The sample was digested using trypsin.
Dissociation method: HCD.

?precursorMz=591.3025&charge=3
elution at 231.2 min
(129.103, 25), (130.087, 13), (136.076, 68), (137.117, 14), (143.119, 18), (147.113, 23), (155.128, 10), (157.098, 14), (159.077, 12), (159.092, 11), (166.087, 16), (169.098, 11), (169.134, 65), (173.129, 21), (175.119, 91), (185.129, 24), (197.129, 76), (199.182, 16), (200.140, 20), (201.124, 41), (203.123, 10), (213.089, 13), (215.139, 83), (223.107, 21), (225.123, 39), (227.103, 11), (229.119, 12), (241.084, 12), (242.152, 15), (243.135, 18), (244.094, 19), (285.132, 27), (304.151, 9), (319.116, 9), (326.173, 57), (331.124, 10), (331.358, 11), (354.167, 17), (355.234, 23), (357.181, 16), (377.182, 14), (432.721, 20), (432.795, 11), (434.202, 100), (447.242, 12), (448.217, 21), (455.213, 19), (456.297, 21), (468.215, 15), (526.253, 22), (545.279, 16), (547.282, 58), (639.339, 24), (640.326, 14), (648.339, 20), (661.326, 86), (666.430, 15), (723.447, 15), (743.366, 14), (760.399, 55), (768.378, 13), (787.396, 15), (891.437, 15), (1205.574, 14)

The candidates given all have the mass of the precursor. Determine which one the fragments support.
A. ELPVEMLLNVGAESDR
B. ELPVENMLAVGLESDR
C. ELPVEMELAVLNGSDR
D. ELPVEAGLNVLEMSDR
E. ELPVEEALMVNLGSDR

ELPVEEALMVNLGSDR, labeled E. Counting the matched b and y ions gives 3 for A, 3 for B, 6 for C, 4 for D and 9 for E.

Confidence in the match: 0.99
Annotated peaks:
  175.12 y1
  377.18 y3
  434.20 y4
  547.28 y5
  661.33 y6
  760.40 y7
  891.44 y8
  243.14 b2
  768.38 b7
  743.37 y7-17
  225.12 b2-18
  215.14 a2
  326.17 internal PVE
  455.21 internal PVEE
  526.25 internal PVEEA
  639.34 internal PVEEAL